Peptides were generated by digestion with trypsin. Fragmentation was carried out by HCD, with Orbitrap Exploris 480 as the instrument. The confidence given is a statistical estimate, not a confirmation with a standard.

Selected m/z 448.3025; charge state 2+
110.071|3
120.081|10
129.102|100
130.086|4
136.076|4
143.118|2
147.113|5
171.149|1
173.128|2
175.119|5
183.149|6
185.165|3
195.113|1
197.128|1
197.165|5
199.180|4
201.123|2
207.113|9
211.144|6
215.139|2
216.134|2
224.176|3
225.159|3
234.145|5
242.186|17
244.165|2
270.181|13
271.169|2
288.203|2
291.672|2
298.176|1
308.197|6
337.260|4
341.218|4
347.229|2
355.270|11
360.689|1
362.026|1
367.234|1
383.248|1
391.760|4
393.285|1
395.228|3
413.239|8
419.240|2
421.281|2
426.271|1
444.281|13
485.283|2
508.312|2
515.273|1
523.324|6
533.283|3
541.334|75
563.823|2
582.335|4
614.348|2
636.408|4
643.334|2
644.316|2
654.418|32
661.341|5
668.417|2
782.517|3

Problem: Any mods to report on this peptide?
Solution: No, none.

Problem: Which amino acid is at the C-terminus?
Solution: K, lysine.

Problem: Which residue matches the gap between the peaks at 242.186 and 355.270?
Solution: The distance between the peaks is 113.084, which fits the residue mass of leucine or isoleucine (L/I), 113.084.

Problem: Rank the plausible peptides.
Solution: LKLPPLSK
Match probability: 99%

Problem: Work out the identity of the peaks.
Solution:
129.102 y1-H2O
130.086 y1-NH3
147.113 y1
173.128 internal LS-CO
183.149 internal LP-CO
195.113 internal PP
201.123 internal LS
211.144 internal LP
216.134 y2-H2O
224.176 b2-H2O
225.159 b2-NH3
234.145 y2
242.186 b2
271.169 y5 2+
298.176 internal PLS
308.197 internal LPP
337.260 b3-H2O
347.229 y3
355.270 b3
383.248 y7-NH3 2+
391.760 y7 2+
395.228 internal PPLS
421.281 internal LPPL
426.271 y4-H2O
444.281 y4
523.324 y5-H2O
541.334 y5
636.408 y6-H2O
654.418 y6
782.517 y7

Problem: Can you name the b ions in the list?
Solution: b2 and b3.

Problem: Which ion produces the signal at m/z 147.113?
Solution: m/z 147.113 = y1; the last residue (K), charge 1+.